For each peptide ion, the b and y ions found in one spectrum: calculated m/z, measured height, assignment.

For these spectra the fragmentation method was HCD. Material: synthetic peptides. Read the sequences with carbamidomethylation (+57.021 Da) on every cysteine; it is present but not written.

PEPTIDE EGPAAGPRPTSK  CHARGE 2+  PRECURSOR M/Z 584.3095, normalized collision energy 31
(884.495,9%) [y9] (813.458,51%) [y8] (742.421,100%) [y7]
(736.374,10%) [b8] (685.399,22%) [y6] (519.788,51%) [y11²⁺]
(491.277,88%) [y10²⁺] (432.245,11%) [y4] (426.198,16%) [b5]
(407.233,14%) [y8²⁺] (284.124,16%) [b3] (234.145,11%) [y2]
(187.071,9%) [b2] (147.113,10%) [y1]

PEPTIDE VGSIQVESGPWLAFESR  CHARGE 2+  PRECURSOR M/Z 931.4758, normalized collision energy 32
(1762.876,1%) [y16] (1618.822,1%) [y14] (1505.738,30%) [y13]
(1377.680,61%) [y12] (1324.690,1%) [b13] (1278.611,100%) [y11]
(1253.652,1%) [b12] (1149.569,75%) [y10] (1140.568,1%) [b11]
(1062.537,52%) [y9] (1005.515,39%) [y8] (908.462,3%) [y7]
(857.436,1%) [b9] (800.415,1%) [b8] (753.373,1%) [y13²⁺]
(722.383,15%) [y6] (713.383,4%) [b7] (609.299,40%) [y5]
(584.340,9%) [b6] (538.262,26%) [y4] (503.261,2%) [y8²⁺]
(485.272,23%) [b5] (391.194,16%) [y3] (357.213,11%) [b4]
(262.151,33%) [y2] (244.129,39%) [b3] (175.119,9%) [y1]
(157.097,10%) [b2]

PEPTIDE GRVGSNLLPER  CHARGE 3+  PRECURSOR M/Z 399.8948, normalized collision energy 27
(797.463,2%) [b8] (684.379,49%) [b7] (627.382,1%) [y5]
(571.295,36%) [b6] (514.298,14%) [y4] (457.252,2%) [b5]
(401.214,100%) [y3] (399.235,1%) [b8²⁺] (370.220,1%) [b4]
(342.693,4%) [b7²⁺] (313.198,1%) [b3] (304.162,3%) [y2]
(286.151,1%) [b6²⁺] (257.653,1%) [y4²⁺] (214.130,1%) [b2]
(201.111,7%) [y3²⁺] (175.119,15%) [y1]

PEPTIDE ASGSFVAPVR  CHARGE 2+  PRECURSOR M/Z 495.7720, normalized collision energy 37
(919.500,8%) [y9] (832.468,40%) [y8] (775.446,19%) [y7]
(688.414,51%) [y6] (549.267,1%) [b6] (541.346,92%) [y5]
(442.277,100%) [y4] (371.240,36%) [y3] (303.130,5%) [b4]
(274.187,2%) [y2] (216.098,2%) [b3] (175.119,25%) [y1]
(159.076,23%) [b2]

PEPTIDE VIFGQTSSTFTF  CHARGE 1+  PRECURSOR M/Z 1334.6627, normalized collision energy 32
(790.362,13%) [y7] (733.388,18%) [b7] (646.356,61%) [b6]
(602.282,25%) [y5] (545.308,52%) [b5] (417.250,28%) [b4]
(414.202,8%) [y3] (360.228,48%) [b3] (267.134,29%) [y2]
(213.160,100%) [b2] (166.086,8%) [y1]

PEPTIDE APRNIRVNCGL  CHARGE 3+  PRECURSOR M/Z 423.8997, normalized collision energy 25
(599.827,1%) [y10²⁺] (569.799,100%) [b10²⁺] (552.325,1%) [b5]
(541.288,20%) [b9²⁺] (461.272,21%) [b8²⁺] (439.241,1%) [b4]
(404.251,1%) [b7²⁺] (354.717,3%) [b6²⁺] (349.154,2%) [y3]
(189.123,5%) [y2] (132.102,12%) [y1]